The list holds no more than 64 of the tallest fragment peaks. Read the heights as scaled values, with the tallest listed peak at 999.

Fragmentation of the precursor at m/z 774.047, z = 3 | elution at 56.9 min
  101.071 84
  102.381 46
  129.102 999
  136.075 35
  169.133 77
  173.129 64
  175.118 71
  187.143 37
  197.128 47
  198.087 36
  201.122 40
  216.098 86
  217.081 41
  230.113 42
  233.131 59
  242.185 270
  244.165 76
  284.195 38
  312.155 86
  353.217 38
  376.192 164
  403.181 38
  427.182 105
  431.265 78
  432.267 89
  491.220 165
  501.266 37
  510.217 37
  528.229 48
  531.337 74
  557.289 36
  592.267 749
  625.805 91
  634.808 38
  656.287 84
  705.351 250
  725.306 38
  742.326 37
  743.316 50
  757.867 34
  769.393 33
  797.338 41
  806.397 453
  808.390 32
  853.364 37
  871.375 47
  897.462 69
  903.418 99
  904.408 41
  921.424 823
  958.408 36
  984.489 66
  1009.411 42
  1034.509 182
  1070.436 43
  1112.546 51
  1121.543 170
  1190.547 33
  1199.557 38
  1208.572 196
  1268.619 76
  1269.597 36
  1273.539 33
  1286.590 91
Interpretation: LKPVDDTQSQSSIDTITDNSR [99%]
PTMs: none
Formula: C94H158N28O40
Theoretical neutral mass: 2319.1190 Da
Explained intensity: 66%
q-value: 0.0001
Residues whose order the peaks leave open: L1-K2, P3-Q8, N19-S20
Identified fragments:
921.424  y8
592.267  y5
806.397  y7
242.185  b2
705.351  y6
1208.572  y11
1034.509  y9
1121.543  y10
491.220  y4
376.192  y3
427.182  PVDD internal
903.418  y8-H2O
312.155  PVD internal
216.098  QS internal
101.071  Q immonium
656.287  PVDDTQ internal
169.133  PV-CO internal
175.118  y1
897.462  b8
984.489  b9
173.129  SI-CO internal
1112.546  b10
528.229  PVDDT internal
197.128  PV internal
230.113  TQ internal
217.081  DT internal
201.122  SI internal
403.181  SSID internal
634.808  b12-H2O 2+
1269.597  b12-NH3
198.087  QS-H2O internal
757.867  b14 2+
808.390  b15 2+

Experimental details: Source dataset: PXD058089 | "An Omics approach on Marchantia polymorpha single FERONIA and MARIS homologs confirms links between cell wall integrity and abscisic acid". The sample was obtained from Marchantia polymorpha. Conditions of this sample: run type: fraction series; material: thallus with rhizoids; pooled conditions: Tak-1, Tak-2, Mpfer-1, Mpmri-1; extract: strong cation exchange fractionation; fraction: SCX fraction 6. Cleavage enzyme: trypsin. Which instrument and fragmentation? Q Exactive Plus and HCD.